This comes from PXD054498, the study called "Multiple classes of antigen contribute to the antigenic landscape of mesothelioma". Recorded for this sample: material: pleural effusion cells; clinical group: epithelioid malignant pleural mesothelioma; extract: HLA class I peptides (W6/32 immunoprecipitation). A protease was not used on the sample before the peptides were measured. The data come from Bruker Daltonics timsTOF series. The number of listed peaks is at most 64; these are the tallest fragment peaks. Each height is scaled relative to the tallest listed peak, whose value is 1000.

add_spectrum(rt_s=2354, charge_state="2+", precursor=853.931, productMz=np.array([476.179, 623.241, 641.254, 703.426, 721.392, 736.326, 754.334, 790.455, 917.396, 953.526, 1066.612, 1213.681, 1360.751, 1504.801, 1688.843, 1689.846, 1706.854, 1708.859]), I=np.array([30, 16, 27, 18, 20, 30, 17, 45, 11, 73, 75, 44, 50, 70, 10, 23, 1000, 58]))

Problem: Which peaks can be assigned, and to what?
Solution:
703.426 → y6
790.455 → y7 +S
953.526 → y8 +Y
1066.612 → y9 +L
1213.681 → y10 +F
1360.751 → y11 +F
1504.801 → y13 +GS
641.254 → b6
754.334 → b7 +L
917.396 → b8 +Y
476.179 → b5-H2O
623.241 → b6-H2O
736.326 → b7-H2O
1706.854 → prec

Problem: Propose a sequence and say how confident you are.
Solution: SDGSFFLYSKLTVDK
Posterior probability: 0.99

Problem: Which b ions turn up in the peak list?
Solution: b6, b7 and b8.

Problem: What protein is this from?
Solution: Immunoglobulin gamma-1 heavy chain (P0DOX5), residues 402 to 416 (other genes whose proteins hold it: 3).

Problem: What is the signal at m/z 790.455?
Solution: m/z 790.455 is labelled y7, which refers to the last 7 residues (SKLTVDK), charge 1+.

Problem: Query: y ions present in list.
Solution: y6, y7, y8, y9, y10, y11 and y13.